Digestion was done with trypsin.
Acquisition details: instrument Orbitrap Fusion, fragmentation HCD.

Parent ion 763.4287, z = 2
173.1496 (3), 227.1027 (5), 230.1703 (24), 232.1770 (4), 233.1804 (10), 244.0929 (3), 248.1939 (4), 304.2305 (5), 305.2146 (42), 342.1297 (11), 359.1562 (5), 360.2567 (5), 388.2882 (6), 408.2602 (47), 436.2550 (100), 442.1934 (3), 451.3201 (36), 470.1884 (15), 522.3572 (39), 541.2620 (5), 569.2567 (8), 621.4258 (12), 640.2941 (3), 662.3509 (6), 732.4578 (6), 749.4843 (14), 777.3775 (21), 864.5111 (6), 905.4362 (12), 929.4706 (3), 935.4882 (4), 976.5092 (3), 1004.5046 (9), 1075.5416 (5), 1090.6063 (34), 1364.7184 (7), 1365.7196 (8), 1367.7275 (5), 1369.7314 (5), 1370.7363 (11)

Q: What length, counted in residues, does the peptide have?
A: 8 residues.

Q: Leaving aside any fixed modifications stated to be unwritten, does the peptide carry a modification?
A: Yes. To report: a TMTpro tag on the N-terminus and a TMTpro tag on K8.

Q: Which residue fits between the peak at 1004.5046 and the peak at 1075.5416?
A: The observed gap, 71.0370, agrees with the residue mass of alanine (A), 71.0371.

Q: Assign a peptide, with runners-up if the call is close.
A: (tmtpro)-MPEDQVAK(tmtpro), probability 99%

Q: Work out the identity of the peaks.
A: 227.10 internal PE | 244.09 internal DQ | 305.21 whole tag | 342.13 internal PED | 408.26 a1 | 436.26 b1 | 451.32 y1 | 470.19 internal PEDQ | 522.36 y2 | 569.26 internal PEDQV | 621.43 y3 | 640.29 internal PEDQVA | 662.35 b3 | 732.46 y4-NH3 | 749.48 y4 | 777.38 b4 | 864.51 y5 | 905.44 b5 | 976.51 a6 | 1004.50 b6 | 1075.54 b7 | 1090.61 y7

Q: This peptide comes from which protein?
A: Neurofascin (Nfasc, P97685), residues 527 to 534.